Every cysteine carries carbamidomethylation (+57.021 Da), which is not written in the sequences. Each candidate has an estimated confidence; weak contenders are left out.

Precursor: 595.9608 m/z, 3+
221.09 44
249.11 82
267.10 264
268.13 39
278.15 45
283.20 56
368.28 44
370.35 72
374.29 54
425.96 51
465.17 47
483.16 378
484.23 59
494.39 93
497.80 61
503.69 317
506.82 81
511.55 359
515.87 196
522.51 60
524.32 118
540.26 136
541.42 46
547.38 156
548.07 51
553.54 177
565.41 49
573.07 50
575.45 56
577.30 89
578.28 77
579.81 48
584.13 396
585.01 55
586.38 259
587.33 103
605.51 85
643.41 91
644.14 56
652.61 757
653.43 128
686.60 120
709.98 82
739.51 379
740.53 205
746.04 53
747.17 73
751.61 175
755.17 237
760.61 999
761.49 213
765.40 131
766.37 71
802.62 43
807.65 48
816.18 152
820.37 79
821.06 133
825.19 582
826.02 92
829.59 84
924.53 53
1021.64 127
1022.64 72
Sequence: HETDGPKPGQPGGLHMK (0.99)
Molecular formula: C76H120N24O24S; Theoretical neutral mass: 1784.8628 Da; Share of listed intensity explained: 67%; Bonds covered: 13 of 16; From protein: Pentacotripeptide-repeat region of PRORP domain-containing protein (Tb03.26J7.930, Q580I7); Residues: 653-669
Fragment assignments:
221.09 44 ?
249.11 82 b2-18
267.10 264 b2
268.13 39 ?
278.15 45 y2
283.20 56 ?
368.28 44 b3
370.35 72 y7^2
374.29 54 ?
425.96 51 ?
465.17 47 b4-18
483.16 378 b4
484.23 59 b4+i
494.39 93 ?
497.80 61 ?
503.69 317 b15^3
506.82 81 ?
511.55 359 y10^2
515.87 196 ?
522.51 60 ?
524.32 118 b10^2
540.26 136 b5
541.42 46 b5+i
547.38 156 b16^3
548.07 51 ?
553.54 177 ?
565.41 49 ?
573.07 50 b11^2
575.45 56 y11^2
577.30 89 ?
578.28 77 ?
579.81 48 ?
584.13 396 ?
585.01 55 ?
586.38 259 ?
587.33 103 ?
605.51 85 ?
643.41 91 ?
644.14 56 ?
652.61 757 y13^2
653.43 128 ?
686.60 120 b14^2
709.98 82 y14^2
739.51 379 y7
740.53 205 y7+i
746.04 53 ?
747.17 73 ?
751.61 175 y15-18^2
755.17 237 b15^2
760.61 999 y15^2
761.49 213 ?
765.40 131 b7
766.37 71 b7+i
802.62 43 ?
807.65 48 ?
816.18 152 y16-18^2
820.37 79 b16^2
821.06 133 ?
825.19 582 y16^2
826.02 92 ?
829.59 84 ?
924.53 53 y9
1021.64 127 y10
1022.64 72 y10+i

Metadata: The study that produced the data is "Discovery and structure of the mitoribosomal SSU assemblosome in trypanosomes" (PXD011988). Source species: Trypanosoma brucei brucei TREU927. Experimental condition: strain: TREU927; material: affinity-purified mitoribosomal small subunit assembly intermediate. Proteins were digested with trypsin. Instrument of acquisition: LTQ Orbitrap Elite. MS2 resolution: low (0.5 m/z tolerance).